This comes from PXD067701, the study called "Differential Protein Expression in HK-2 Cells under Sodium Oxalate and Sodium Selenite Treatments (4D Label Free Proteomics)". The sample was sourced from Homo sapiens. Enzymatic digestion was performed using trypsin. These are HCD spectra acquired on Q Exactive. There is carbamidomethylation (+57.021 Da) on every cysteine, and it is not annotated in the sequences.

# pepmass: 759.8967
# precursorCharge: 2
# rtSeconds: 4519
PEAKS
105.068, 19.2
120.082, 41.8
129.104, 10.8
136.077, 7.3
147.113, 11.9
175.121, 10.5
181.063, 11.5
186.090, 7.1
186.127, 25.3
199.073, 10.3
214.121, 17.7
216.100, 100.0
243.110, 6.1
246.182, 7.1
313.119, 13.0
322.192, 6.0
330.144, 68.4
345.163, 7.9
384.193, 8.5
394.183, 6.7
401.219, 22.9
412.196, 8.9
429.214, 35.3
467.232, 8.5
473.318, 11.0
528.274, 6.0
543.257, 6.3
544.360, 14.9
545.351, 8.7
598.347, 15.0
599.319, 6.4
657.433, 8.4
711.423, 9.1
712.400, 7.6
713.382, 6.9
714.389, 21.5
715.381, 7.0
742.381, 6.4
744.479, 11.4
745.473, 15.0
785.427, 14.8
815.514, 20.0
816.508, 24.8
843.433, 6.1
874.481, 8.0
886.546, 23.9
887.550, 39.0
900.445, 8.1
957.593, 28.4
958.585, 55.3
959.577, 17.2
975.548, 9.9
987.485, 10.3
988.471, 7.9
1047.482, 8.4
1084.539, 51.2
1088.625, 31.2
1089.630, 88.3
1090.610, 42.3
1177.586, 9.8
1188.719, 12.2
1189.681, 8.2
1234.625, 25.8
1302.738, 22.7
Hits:
- VGQGSDTYIYIFR, probability 0.90
PTMs: none
Theoretical neutral mass: 1517.7514 Da
Mass error: +18.0 ppm
Share of listed intensity explained: 18%
Bonds covered: 9 of 12
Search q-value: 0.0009
Taxon: Homo sapiens
Specificity: one end was not made by the enzyme
Residues whose order the peaks leave open: V1-Q3, Y10-I11
Ion assignments: y1 (175.12), y2 (322.19), y4 (598.35), y5 (711.42), y6 (874.48), y7 (975.55), y9 (1177.59), y10 (1234.63), b5 (429.21), a2 (129.10), a5 (401.22), imm. F (120.08), imm. Y (136.08)